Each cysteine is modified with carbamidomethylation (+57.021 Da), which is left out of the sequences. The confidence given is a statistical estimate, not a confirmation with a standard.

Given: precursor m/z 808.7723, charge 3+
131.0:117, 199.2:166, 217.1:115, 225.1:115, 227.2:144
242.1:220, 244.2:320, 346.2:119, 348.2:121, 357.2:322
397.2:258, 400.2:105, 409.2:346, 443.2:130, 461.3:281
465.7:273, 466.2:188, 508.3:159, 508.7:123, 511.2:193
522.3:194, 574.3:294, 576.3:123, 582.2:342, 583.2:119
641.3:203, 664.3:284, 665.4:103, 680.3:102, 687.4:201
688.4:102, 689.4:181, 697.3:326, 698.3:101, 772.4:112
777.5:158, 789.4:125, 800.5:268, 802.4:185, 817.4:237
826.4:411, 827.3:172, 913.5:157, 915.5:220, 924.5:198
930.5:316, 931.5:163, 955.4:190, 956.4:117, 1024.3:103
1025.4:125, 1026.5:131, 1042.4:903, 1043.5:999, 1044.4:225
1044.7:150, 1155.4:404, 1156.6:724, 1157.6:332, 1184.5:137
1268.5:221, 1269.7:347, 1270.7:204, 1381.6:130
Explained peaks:
- 397.2: y3 +SYK
- 199.2: y3++
- 511.2: y4 +N
- 582.2: y5 +A
- 697.3: y6 +D
- 826.4: y7 +E
- 955.4: y8 +E
- 1042.4: y9 +S
- 1155.4: y10 +L
- 1268.5: y11 +L
- 1381.6: y12 +I
- 242.1: b2 +LQ
- 357.2: b3 +D
- 680.3: b6 +LPI
- 817.4: b7 +H
- 409.2: b7++
- 930.5: b8 +L
- 465.7: b8++
- 1043.5: b9 +I
- 522.3: b9++
- 1269.7: b11 +IL
- 1024.3: y9-H2O
- 225.1: b2-NH3
- 789.4: a7
- 1156.6: y20++ or b10
- 583.2: y5 iso1
- 698.3: y6 iso1
- 827.3: y7 iso1
- 931.5: b8 iso1
- 956.4: y8 iso1
- 1044.4: b9 iso1
- 1270.7: b11 iso1
Peptide call: LQDLPIHLIILLSEEDANSYK (very strong)
Mods: none | Molecular formula: C110H178N26O35 | Precursor mass error: +0.1 ppm | Matched intensity: 62% | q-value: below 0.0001 | From protein: AMP-dependent synthetase and ligase (Tery_1829, Q114I9)

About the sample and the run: The sample was sourced from Trichodesmium erythraeum IMS101. Sample details: strain: IMS101. Proteins were digested with trypsin. MS used: Orbitrap Fusion. MS2 resolution: low (0.5 m/z tolerance).